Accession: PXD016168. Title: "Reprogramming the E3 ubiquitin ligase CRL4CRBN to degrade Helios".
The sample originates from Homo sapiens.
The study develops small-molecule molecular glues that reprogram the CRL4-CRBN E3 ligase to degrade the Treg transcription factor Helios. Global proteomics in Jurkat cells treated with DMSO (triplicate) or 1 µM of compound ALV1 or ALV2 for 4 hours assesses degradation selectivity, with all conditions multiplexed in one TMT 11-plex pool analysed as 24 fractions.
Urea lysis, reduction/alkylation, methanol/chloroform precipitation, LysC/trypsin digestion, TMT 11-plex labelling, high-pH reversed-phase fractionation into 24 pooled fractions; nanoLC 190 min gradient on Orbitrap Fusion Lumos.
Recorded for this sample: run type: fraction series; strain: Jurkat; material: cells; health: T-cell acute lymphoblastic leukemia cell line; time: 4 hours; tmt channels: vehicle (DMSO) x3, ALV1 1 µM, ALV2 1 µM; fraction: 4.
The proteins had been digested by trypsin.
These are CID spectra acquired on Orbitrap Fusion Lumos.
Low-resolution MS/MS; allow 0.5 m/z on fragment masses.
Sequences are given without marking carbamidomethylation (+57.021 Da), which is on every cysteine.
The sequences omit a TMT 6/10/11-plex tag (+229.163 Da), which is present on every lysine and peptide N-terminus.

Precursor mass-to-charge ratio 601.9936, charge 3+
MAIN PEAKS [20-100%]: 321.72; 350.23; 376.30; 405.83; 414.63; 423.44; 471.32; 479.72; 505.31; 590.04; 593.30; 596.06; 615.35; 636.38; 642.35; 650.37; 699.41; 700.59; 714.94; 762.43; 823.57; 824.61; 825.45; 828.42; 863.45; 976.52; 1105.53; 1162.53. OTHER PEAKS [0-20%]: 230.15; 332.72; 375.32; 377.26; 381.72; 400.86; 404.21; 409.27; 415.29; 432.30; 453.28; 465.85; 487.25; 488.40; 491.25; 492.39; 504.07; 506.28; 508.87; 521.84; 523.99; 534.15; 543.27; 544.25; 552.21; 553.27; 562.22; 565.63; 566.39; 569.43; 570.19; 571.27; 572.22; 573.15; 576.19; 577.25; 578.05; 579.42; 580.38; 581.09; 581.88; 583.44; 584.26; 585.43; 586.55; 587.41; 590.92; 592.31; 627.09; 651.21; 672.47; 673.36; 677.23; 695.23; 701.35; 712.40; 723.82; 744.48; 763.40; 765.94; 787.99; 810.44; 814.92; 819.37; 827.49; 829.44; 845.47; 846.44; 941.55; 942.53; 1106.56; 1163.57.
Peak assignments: 321.72 y3++ | 350.23 y4++ | 376.30 y1 | 377.26 y1 iso1 | 404.21 b2 | 414.63 y5++ | 423.44 b6-H2O++ | 432.30 b6++ | 471.32 y6++ | 479.72 b7-H2O++ | 505.31 y2 | 506.28 y2 iso1 | 521.84 y7++ | 544.25 b8-H2O++ | 596.06 prec-H2O+++ | 615.35 b4 | 642.35 y3 | 650.37 b10++ | 699.41 y4 | 700.59 y4 iso1 | 714.94 b11++ | 762.43 b5 | 763.40 b5 iso1 | 810.44 y5-H2O | 828.42 y5 | 829.44 y5 iso1 | 845.47 b6-H2O | 863.45 b6 | 941.55 y6 | 942.53 y6 iso1 | 976.52 b7 | 1105.53 b8 | 1106.56 b8 iso1 | 1162.53 b9 | 1163.57 b9 iso1
Call: SSPNFTLEGHEK 99%
Share of listed intensity explained: 60%
Backbone bonds with an ion: 9 of 11
Taxon: Homo sapiens
Cleavage: one end was not made by the enzyme
Order not shown by the fragments: S1-S2, P3-N4